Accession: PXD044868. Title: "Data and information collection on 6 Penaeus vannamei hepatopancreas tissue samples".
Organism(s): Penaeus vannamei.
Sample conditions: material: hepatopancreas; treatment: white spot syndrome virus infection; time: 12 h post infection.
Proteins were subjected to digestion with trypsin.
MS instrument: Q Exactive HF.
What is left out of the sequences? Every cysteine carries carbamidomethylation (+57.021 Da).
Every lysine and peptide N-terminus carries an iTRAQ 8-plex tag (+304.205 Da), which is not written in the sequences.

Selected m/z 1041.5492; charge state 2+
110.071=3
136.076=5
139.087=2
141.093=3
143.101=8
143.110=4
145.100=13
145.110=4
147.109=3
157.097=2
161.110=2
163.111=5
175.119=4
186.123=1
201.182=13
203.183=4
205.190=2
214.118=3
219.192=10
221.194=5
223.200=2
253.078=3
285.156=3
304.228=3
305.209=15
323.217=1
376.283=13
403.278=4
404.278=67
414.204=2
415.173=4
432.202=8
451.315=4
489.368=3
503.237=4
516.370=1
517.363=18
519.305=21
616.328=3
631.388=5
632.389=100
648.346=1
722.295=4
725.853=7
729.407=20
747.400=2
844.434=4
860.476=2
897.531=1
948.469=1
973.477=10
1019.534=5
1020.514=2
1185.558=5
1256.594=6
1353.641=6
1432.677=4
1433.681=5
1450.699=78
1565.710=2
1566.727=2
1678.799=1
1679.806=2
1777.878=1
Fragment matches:
* 175.119 = y1 +R
* 432.202 = y3 +PC
* 503.237 = y4 +A
* 616.328 = y5 +L
* 729.407 = y6 +I
* 844.434 = y7 +D
* 973.477 = y8 +E
* 1185.558 = y10 +PD
* 1256.594 = y11 +A
* 1353.641 = y12 +P
* 1450.699 = y13 +P
* 725.853 = y13^2
* 1565.710 = y14 +D
* 1678.799 = y15 +I
* 404.278 = b1 +V
* 517.363 = b2 +I
* 632.389 = b3 +D
* 897.531 = b6 +PPA
* 415.173 = y3-NH3
* 1432.677 = y13-H2O
* 1433.681 = y13-NH3
* 376.283 = a1
* 489.368 = a2
* 1679.806 = y15 iso1
Peptide call: VIDPPAPDEDILAPCR
Chance of being right: 0.99
Precursor error: +3.3 ppm | Explained intensity: 68% | Bond coverage: 13 of 15 | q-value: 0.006 | Order not shown by the fragments: P7-D8, P14-C15